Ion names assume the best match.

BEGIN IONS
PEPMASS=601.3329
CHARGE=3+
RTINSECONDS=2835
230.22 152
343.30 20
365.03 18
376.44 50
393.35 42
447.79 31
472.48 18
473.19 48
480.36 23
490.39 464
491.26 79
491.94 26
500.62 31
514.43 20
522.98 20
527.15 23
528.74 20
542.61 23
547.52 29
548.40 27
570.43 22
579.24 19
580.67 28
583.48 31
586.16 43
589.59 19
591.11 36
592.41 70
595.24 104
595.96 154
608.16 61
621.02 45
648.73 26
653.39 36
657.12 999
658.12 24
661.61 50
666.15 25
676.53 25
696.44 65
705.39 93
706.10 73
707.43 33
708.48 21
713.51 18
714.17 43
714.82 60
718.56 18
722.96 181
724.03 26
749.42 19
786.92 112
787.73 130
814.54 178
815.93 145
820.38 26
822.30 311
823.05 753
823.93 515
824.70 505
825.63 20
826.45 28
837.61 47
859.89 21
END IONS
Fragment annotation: 376.44 (y1), 490.39 (y2), 491.94 (y7++), 705.39 (y11++), 393.35 (b1), 480.36 (b2), 707.43 (b4), 657.12 (b10++), 491.26 (y2 isotope)
Proposed sequence: [+229.1629]-YSQVLANGLDNK[+229.1629] + a sodium ion in place of a proton (+21.982 Da) (site open) [very likely, 90%]

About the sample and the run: The study covers Homo sapiens and Mus musculus. Recorded for this sample: material: sorted blood reticulocytes; method: TMT multiplexed, SPS-MS3 with FAIMS; fraction: BPRP fraction 09. The protease here was trypsin. Fragmentation: CID. Fragment masses are of low resolution, good to about 0.5 m/z.